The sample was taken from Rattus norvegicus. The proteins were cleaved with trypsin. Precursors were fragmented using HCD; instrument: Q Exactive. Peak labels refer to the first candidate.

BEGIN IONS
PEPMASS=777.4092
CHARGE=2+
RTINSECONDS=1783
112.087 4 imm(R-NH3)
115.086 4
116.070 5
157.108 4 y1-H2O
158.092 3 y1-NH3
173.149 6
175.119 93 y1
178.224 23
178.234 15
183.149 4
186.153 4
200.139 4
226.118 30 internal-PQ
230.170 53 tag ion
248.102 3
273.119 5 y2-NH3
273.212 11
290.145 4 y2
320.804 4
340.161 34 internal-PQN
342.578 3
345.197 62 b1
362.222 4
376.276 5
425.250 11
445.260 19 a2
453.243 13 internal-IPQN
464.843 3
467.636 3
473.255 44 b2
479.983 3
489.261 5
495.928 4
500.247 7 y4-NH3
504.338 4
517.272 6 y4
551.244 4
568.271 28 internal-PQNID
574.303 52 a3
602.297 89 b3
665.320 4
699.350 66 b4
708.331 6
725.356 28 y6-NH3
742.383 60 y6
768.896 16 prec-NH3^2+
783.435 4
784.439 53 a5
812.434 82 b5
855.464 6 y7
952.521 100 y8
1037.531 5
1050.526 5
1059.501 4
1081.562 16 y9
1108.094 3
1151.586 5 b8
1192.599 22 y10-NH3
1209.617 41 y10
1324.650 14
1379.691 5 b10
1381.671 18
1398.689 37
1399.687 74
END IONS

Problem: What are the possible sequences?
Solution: (tmt)-DQEPIPQNIDR
Estimated confidence: 99%

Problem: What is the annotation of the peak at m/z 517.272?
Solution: The peak at m/z 517.272 comes from y4, that is, the last 4 residues (NIDR), charge 1+.

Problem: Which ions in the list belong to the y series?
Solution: y1, y2, y4, y6, y7, y8, y9 and y10.

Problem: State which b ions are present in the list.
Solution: b1, b2, b3, b4, b5, b8 and b10.

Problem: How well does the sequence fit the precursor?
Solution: The calculated value is m/z 777.4097, and the resulting error is -0.6 ppm.